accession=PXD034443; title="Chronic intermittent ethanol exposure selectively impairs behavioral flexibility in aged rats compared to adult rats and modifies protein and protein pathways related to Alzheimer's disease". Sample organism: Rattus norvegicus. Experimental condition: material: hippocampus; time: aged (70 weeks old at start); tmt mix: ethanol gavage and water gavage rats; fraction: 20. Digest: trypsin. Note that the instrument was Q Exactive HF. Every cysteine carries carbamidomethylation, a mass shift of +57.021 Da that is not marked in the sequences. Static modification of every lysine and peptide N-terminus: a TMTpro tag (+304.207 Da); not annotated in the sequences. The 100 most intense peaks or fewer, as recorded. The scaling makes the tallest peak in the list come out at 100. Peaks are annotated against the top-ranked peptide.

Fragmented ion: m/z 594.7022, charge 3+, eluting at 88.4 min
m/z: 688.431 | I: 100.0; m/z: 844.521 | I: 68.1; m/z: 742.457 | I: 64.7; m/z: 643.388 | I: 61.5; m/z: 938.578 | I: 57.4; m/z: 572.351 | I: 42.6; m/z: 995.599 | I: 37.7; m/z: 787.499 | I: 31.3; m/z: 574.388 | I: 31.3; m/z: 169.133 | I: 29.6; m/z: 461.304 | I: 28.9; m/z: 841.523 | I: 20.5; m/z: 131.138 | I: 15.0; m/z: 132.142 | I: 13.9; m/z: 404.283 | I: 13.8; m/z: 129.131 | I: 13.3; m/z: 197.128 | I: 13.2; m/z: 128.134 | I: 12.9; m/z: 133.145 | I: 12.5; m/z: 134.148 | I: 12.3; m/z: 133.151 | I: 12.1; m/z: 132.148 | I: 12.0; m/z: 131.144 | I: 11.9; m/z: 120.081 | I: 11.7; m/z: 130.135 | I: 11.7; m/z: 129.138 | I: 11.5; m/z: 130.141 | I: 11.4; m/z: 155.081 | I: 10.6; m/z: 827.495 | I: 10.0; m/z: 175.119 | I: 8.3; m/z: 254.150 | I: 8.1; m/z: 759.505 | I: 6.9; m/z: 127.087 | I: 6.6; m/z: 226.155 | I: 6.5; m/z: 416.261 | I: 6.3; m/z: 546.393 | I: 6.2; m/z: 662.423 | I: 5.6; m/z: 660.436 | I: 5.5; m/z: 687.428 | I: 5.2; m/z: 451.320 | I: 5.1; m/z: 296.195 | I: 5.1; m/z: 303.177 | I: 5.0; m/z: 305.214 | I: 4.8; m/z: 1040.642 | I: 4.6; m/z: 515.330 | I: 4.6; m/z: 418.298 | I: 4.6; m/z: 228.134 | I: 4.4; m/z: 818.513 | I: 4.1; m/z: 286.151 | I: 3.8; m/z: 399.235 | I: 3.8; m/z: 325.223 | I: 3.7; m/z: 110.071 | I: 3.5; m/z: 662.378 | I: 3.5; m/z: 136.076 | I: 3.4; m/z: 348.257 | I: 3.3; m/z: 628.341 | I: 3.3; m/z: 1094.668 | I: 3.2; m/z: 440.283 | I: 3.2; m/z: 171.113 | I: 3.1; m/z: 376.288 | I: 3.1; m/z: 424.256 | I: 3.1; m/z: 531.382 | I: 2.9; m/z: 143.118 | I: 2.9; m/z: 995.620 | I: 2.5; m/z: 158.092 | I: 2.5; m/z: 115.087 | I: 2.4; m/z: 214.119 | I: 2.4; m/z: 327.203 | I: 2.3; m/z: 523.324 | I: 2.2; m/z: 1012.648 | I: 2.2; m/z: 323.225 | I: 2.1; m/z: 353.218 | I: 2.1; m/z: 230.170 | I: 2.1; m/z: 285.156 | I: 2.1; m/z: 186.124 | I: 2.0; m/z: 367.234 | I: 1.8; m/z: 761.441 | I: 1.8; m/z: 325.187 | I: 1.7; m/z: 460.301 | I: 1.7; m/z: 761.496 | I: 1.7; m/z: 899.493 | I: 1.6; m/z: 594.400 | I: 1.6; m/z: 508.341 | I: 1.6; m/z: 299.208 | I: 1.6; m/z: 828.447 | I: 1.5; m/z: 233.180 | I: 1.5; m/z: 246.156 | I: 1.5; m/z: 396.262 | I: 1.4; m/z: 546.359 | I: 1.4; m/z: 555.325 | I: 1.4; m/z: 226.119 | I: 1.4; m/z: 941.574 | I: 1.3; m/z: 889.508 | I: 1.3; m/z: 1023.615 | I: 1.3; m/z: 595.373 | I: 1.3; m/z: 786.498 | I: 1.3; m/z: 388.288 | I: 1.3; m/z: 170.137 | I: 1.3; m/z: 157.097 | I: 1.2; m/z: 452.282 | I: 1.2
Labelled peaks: 175.119 [y1], 246.156 [y2], 303.177 [y3], 416.261 [y4], 515.330 [y5], 572.351 [y6], 643.388 [y7], 742.457 [y8], 841.523 [y9], 938.578 [y10], 995.599 [y11], 1094.668 [y12], 404.283 [b1], 461.304 [b2], 574.388 [b3], 688.431 [b4], 787.499 [b5], 844.521 [b6], 941.574 [b7], 1040.642 [b8], 158.092 [y1-NH3], 286.151 [y3-NH3], 399.235 [y4-NH3], 555.325 [y6-NH3], 827.495 [b6-NH3], 1023.615 [b8-NH3], 376.288 [a1], 546.393 [a3], 660.436 [a4], 759.505 [a5], 1012.648 [a8], 127.087 [internal-GP-CO], 143.118 [internal-GI-CO], 155.081 [internal-GP], 157.097 [internal-VG], 169.133 [internal-PV-CO], 171.113 [internal-GI], 186.124 [internal-NV-CO], 197.128 [internal-PV], 214.119 [internal-NV], 228.134 [internal-IN], 254.150 [internal-VGP], 285.156 [internal-GIN], 296.195 [internal-PVV], 327.203 [internal-INV], 353.218 [internal-VGPV], 367.234 [internal-PVVA], 424.256 [internal-PVVAG], 523.324 [internal-PVVAGV], 305.214 [whole tag], 128.134 [reporter ion], 129.131 [reporter ion], 129.138 [reporter ion], 130.135 [reporter ion], 130.141 [reporter ion], 131.138 [reporter ion], 131.144 [reporter ion], 132.142 [reporter ion], 132.148 [reporter ion], 133.145 [reporter ion], 133.151 [reporter ion], 134.148 [reporter ion], 170.137 [internal-PV-CO+i]
Interpretation: VGINVGPVVAGVIGAR
Confidence: very strong, 99%
Molecular formula: C74[13C]7H141N21[15N]2O21; Explained intensity: 89%; From protein: Adenylate cyclase type 1 (Adcy1, A0ABK0LB28); Organism: Rattus norvegicus; Residues the ladder does not order: none